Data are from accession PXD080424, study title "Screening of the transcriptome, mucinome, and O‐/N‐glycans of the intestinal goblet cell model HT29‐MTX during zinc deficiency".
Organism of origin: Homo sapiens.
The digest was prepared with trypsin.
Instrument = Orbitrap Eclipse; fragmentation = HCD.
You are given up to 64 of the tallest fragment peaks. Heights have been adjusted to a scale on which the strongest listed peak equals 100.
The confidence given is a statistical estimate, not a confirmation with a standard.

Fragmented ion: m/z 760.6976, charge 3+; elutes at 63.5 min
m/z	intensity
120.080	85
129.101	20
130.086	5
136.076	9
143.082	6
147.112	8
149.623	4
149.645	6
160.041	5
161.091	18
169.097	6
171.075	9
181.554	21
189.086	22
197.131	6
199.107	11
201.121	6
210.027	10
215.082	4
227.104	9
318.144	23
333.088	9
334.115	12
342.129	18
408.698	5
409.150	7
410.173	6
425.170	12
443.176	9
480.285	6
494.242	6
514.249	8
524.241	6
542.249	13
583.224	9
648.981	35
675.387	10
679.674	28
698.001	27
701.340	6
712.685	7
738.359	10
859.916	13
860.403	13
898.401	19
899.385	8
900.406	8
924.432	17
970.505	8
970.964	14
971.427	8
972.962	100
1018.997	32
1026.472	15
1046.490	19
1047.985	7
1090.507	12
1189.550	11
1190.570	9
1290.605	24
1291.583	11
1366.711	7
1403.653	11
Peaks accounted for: 147.112 [y1 +K] | 197.131 [y3²⁺ +FV] | 480.285 [y4 +S] | 738.359 [y6 +EE] | 898.401 [y7 +C[Carbamidomethyl]] | 1026.472 [y8 +K] | 1189.550 [y9 +Y] | 1290.605 [y10 +T] | 1403.653 [y11 +I] | 859.916 [y14²⁺ +DTV] | 924.432 [y15²⁺ +E] | 972.962 [y16²⁺ +P] | 648.981 [y16³⁺] | 1046.490 [y17²⁺ +F] | 698.001 [y17³⁺] | 189.086 [b2 +TS] | 129.101 [y1-H2O] | 130.086 [y1-NH3] | 171.075 [b2-H2O] | 318.144 [b3-H2O] | 161.091 [a2] | 199.107 [int(PE-CO)] | 201.121 [int(TV)] | 227.104 [int(PE)] | 342.129 [int(PED)] | 443.176 [int(PEDT)] | 120.080 [F immonium] | 136.076 [Y immonium]
Candidate: TSFPEDTVITYKC[Carbamidomethyl]EESFVK
Est. probability: 99%
Molecular formula: C102H154N22O35S
Calculated mass: 2279.0668 Da
Precursor error: +1.8 ppm
Share of listed intensity explained: 62%
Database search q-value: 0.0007
Source protein: Complement decay-accelerating factor (CD55, P08174)
Protein's organism: Homo sapiens
Residues whose order the peaks leave open: T1-S2, D6-V8, F17-V18